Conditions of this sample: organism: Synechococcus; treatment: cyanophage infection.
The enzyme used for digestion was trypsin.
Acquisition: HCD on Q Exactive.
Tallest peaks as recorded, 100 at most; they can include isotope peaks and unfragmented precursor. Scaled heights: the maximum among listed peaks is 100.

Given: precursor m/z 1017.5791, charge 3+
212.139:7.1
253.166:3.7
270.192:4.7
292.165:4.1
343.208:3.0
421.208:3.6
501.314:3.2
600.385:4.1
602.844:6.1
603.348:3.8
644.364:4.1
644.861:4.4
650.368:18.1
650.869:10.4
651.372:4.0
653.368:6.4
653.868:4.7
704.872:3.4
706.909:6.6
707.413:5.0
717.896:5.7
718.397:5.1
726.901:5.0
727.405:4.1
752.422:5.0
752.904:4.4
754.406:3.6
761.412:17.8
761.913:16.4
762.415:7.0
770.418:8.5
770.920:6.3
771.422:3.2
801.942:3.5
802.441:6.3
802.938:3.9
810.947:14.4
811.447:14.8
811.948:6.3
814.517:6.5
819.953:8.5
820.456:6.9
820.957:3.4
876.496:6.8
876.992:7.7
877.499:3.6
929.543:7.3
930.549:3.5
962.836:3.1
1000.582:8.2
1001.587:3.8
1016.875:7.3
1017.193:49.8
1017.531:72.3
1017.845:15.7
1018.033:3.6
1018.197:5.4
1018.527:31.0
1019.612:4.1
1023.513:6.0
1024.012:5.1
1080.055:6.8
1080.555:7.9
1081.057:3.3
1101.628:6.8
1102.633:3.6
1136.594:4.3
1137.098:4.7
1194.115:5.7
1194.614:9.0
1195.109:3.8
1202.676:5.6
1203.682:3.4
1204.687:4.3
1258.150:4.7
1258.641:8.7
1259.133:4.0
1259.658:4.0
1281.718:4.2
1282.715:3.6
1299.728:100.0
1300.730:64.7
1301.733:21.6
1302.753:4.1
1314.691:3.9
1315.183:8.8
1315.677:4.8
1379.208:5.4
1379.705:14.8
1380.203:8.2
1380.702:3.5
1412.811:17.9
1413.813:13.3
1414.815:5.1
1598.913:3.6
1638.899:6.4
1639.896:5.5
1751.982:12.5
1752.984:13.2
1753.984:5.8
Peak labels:
253.17,b2-NH3
270.19,b2
501.31,y4
600.39,y5
602.84,b12 2+
603.35,b12 2+ isotope
644.36,b13-H2O 2+
644.86,b13-NH3 2+
650.37,y12 2+
650.87,y12 2+ isotope
651.37,y12 2+ 2nd isotope
653.37,b13 2+
653.87,b13 2+ isotope
706.91,y13 2+
707.41,y13 2+ isotope
717.90,b14-H2O 2+
718.40,b14-H2O 2+ isotope
726.90,b14 2+
727.41,b14 2+ isotope
761.41,b15-H2O 2+
761.91,b15-H2O 2+ isotope
762.42,b15-H2O 2+ 2nd isotope
770.42,b15 2+
770.92,b15 2+ isotope
771.42,b15 2+ 2nd isotope
810.95,b16-H2O 2+
811.45,b16-H2O 2+ isotope
811.95,b16-H2O 2+ 2nd isotope
814.52,y7
819.95,b16 2+
820.46,b16 2+ isotope
820.96,b16 2+ 2nd isotope
876.50,b17 2+
876.99,b17 2+ isotope
877.50,b17 2+ 2nd isotope
929.54,y8
930.55,y8 isotope
1000.58,y9
1001.59,y9 isotope
1101.63,y10
1102.63,y10 isotope
1202.68,y11
1203.68,y11 isotope
1204.69,b12
1281.72,y12-H2O
1282.72,y12-H2O isotope
1299.73,y12
1300.73,y12 isotope
1301.73,y12 2nd isotope
1412.81,y13
1413.81,y13 isotope
1414.82,y13 2nd isotope
1598.91,y15
1638.90,b16
1639.90,b16 isotope
1751.98,b17
1752.98,b17 isotope
1753.98,b17 2nd isotope
Interpretation: IRPISGQGPINATFSVLPTTADTIVNVLR
Match probability: 90%
Monoisotopic mass: 3049.6924 Da
Intensity explained: 61%
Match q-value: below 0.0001
Measured neutral mass: 3049.715 Da